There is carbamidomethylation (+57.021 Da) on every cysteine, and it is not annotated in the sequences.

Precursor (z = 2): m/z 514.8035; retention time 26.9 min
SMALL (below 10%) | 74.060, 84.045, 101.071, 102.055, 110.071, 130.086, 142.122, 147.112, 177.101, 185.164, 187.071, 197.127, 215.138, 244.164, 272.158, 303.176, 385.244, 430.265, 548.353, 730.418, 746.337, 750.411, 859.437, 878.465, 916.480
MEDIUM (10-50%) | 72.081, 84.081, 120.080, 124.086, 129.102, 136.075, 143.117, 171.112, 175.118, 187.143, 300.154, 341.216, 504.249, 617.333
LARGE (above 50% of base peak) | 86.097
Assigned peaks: y1 = 147.112, y2 = 244.164, y3 = 341.216, b2 = 215.138, y1-H2O = 129.102, y1-NH3 = 130.086, b2-H2O = 197.127, a2 = 187.143, V immonium = 72.081, T immonium = 74.060, K-NH3 immonium = 84.081, L/I immonium = 86.097
Interpretation: ITSSSLVPPK, 90%
Modifications: none
Monoisotopic mass: 1027.5914 Da
Error: +1.1 ppm
Explained intensity: 48%
Cleavages seen: 4 of 9
Protein's organism: Phaeodactylum tricornutum

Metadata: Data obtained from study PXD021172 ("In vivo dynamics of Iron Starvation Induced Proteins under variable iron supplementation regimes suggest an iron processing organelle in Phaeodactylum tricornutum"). Species of origin: Phaeodactylum tricornutum. Sample conditions: material: cells. Proteolytic enzyme: trypsin. The measurements were made on Q Exactive Plus.